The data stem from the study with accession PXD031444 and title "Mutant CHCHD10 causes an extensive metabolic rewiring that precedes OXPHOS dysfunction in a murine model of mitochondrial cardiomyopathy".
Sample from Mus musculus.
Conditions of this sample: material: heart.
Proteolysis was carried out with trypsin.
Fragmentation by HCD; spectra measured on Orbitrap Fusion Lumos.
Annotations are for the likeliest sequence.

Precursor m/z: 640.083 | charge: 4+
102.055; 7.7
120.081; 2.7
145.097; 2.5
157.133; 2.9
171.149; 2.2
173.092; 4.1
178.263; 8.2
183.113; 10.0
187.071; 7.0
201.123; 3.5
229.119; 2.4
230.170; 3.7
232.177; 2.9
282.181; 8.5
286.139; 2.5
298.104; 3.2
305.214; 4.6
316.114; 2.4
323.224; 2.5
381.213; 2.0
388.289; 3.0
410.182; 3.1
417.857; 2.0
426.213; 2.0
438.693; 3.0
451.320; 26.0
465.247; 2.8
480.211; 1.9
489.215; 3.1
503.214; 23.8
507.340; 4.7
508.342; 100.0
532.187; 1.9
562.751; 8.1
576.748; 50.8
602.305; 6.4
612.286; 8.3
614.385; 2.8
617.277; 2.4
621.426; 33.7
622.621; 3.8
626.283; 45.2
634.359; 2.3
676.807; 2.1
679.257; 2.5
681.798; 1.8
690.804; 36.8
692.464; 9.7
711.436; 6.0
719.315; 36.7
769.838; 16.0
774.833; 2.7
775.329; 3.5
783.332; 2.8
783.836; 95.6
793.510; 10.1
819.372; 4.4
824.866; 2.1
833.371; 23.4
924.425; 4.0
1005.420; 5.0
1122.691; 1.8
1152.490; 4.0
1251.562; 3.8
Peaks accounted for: 451.320 (y_1 +K[+304.2071]); 508.342 (y_2 +G); 621.426 (y_3 +L); 692.464 (y_4 +A); 793.510 (y_5 +T); 465.247 (b_1 +[+304.2071]-C[+57.0215]); 602.305 (b_2 +H); 410.182 (b_4^2+ +GC[+57.0215]); 438.693 (b_5^2+ +G); 1005.420 (b_6 +E); 503.214 (b_6^2+); 1152.490 (b_7 +F); 576.748 (b_7^2+); 1251.562 (b_8 +V); 626.283 (b_8^2+); 690.804 (b_9^2+ +E); 719.315 (b_10^2+ +G); 783.836 (b_11^2+ +E); 833.371 (b_12^2+ +V); 617.277 (b_8-18^2+); 681.798 (b_9-18^2+); 774.833 (b_11-18^2+); 924.425 (b_14-18^2+); 145.097 (internal TA-28); 173.092 (internal TA); 183.113 (internal VT-18); 187.071 (internal GE); 201.123 (internal VT); 229.119 (internal VE); 286.139 (internal VEG); 298.104 (internal EGE-18); 316.114 (internal EGE); 102.055 (immonium E); 120.081 (immonium F); 305.214 (cleaved tag); 775.329 (b_11-18^2+ isotope)
Suggested sequence: [+304.2071]-C[+57.0215]HGC[+57.0215]GEFVEGEVVTALGK[+304.2071]
How sure: 0.99
Chemical formula: C98[13C]14H179N25[15N]4O34S2
Calculated monoisotopic mass: 2556.2962 Da
Share of listed intensity explained: 84%
Stretches of unproven order: G3-C4